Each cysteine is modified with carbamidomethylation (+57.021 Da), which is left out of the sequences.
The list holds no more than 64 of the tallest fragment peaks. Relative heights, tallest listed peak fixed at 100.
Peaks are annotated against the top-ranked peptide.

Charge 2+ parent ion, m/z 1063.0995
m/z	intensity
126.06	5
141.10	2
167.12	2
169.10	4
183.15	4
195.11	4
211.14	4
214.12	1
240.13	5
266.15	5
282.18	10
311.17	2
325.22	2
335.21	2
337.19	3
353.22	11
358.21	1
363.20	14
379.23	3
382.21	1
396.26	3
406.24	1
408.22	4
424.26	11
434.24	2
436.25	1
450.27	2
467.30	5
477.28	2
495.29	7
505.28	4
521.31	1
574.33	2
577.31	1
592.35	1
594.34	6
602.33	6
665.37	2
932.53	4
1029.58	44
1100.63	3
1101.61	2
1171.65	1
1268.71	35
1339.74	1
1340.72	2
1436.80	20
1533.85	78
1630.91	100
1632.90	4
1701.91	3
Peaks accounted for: y6 at 594.34 | y7 at 665.37 | y10 at 932.53 | y11 at 1029.58 | y12 at 1100.63 | y13 at 1171.65 | y14 at 1268.71 | y15 at 1339.74 | y16 at 1436.80 | y17 at 1533.85 | y18 at 1630.91 | b3 at 240.13 | b4 at 353.22 | b5 at 424.26 | b6 at 495.29 | b7 at 592.35 | y6-NH3 at 577.31 | b4-H2O at 335.21 | b5-H2O at 406.24 | b6-H2O at 477.28 | b7-H2O at 574.33 | a4 at 325.22 | a5 at 396.26 | a6 at 467.30 | AP-CO internal at 141.10 | PP-CO internal at 167.12 | AP internal at 169.10 | PL-CO internal at 183.15 | PP internal at 195.11 | PL internal at 211.14 | APP internal at 266.15 | APL internal at 282.18 | APAA internal at 311.17 | AAPP internal at 337.19 | APPP internal at 363.20 | PAPAA internal at 408.22 | PPAPA internal at 434.24 | PPAVA internal at 436.25 | PLAAP internal at 450.27 | PPAPAA internal at 505.28
Leading candidate: AAPLAAPPPAPAAPPAVAPPAGPR [0.99]
Modifications: none | Chemical formula: C99H157N27O25 | Calculated monoisotopic mass: 2124.1844 Da | Matched intensity: 93% | Bond coverage: 14 of 23 | Source protein: Sterile alpha motif domain-containing protein 1 (SAMD1, Q6SPF0) | Position in protein: 174-197 | Measured neutral mass: 2124.184 Da

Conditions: Sample source (organism): Homo sapiens. Conditions of this sample: strain: MCF7; material: whole cell lysate; extract: affinity pull-down on immobilised UNC0965 (biotinylated UNC0638). Digested with trypsin. Source instrument: Q Exactive. The software merged each recognised isotope cluster into one peak at charge 1.